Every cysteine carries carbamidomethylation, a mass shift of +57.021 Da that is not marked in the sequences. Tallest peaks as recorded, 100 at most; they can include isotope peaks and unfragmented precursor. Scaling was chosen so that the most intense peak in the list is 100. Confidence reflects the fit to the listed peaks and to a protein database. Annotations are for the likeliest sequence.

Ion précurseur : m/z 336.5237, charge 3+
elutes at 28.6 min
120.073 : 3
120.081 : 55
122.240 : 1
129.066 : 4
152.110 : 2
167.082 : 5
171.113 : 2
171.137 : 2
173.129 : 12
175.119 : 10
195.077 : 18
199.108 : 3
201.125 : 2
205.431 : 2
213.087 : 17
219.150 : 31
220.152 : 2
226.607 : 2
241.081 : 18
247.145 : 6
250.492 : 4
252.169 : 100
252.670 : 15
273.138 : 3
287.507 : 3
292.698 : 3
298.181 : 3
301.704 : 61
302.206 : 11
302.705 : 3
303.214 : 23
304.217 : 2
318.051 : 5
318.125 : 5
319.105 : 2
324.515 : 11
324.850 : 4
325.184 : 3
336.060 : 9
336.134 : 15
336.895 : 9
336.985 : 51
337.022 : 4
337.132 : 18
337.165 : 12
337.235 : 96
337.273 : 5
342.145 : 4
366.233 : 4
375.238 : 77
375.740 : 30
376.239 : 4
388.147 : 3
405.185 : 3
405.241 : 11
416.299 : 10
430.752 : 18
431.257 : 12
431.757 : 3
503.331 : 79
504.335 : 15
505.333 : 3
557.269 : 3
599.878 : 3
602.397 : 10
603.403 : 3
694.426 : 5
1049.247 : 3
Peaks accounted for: 175.119 y1, 303.214 y2, 152.110 y2^2, 416.299 y3, 503.331 y4, 252.169 y4^2, 602.397 y5, 301.704 y5^2, 375.238 y6^2, 250.492 y6^3, 292.698 y5-H2O^2, 366.233 y6-H2O^2, 430.752 y7-H2O^2, 241.081 b2-H2O, 388.147 b3-H2O, 173.129 SI-CO internal, 201.125 SI internal, 219.150 FV-CO internal, 247.145 FV internal, 120.081 immonium F, 220.152 FV-CO internal isotope, 252.670 y4^2 isotope, 302.206 y5^2 isotope, 302.705 y5^2 2nd isotope, 304.217 y2 isotope, 375.740 y6^2 isotope, 376.239 y6^2 2nd isotope, 431.257 y7-H2O^2 isotope, 431.757 y7-H2O^2 2nd isotope, 504.335 y4 isotope, 603.403 y5 isotope
Likeliest peptide: EEFVSIKR [99%]
Modified residues: none
Formula: C45H74N12O14
Precursor mass error: +4.5 ppm
Matched intensity: 64%
Backbone bonds with an ion: 6 of 7
Protein match: Protein regulator of cytokinesis 1 (PRC1, O43663)
Position in protein: 172-179
Observed mass: 1006.549 Da
Order not fixed by the main ion series: none

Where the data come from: Sampled organism(s): Homo sapiens. Enzyme: trypsin. Fragment ions were generated by HCD.